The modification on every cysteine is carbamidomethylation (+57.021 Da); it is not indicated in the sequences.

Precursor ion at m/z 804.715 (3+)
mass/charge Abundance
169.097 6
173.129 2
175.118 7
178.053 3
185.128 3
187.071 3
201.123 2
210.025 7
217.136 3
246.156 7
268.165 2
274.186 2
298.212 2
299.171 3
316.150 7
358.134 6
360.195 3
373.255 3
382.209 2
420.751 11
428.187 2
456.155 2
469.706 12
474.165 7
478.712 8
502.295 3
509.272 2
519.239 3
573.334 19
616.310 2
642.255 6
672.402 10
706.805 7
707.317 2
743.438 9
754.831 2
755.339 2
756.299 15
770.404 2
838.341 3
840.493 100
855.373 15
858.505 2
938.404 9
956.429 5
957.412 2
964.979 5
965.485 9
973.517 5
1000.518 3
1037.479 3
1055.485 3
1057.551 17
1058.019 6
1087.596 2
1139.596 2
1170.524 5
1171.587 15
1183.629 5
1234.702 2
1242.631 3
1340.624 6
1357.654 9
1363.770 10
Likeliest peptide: CPDTPANVTVDANGCPAVAEVVR
Confidence: very strong, 99%
PTMs: only the fixed ones
Molecular formula: C99H162N30O36S2
Calculated monoisotopic mass: 2411.1209 Da
Explained intensity: 71%
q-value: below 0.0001
Species: Pseudomonas aeruginosa
Neutral mass: 2411.123 Da
Stretches of unproven order: C1-T4, P5-A6
Marked peaks:
- 169.097: internal PA
- 173.129: internal VT-CO
- 175.118: y1
- 187.071: internal DA
- 201.123: internal VT
- 268.165: internal PAV
- 274.186: y2
- 316.150: internal TVD
- 358.134: internal DANG
- 373.255: y3
- 382.209: internal PANV
- 420.751: y8^2
- 456.155: b4-H2O
- 474.165: b4
- 502.295: y4
- 573.334: y5
- 642.255: b6
- 672.402: y6
- 743.438: y7
- 756.299: b7
- 838.341: b8-NH3
- 840.493: y8
- 855.373: b8
- 938.404: b9-H2O
- 956.429: b9
- 1000.518: y9
- 1037.479: b10-H2O
- 1055.485: b10
- 1057.551: y10
- 1170.524: b11
- 1171.587: y11
- 1242.631: y12
- 1340.624: y13-NH3
- 1357.654: y13

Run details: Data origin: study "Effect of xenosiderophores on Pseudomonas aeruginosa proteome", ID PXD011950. The sample derives from Pseudomonas aeruginosa PAO1. Recorded for this sample: strain: PAO1; material: cell lysate; medium: iron-starvation medium. The proteins were cleaved with trypsin. The instrument used was Q Exactive.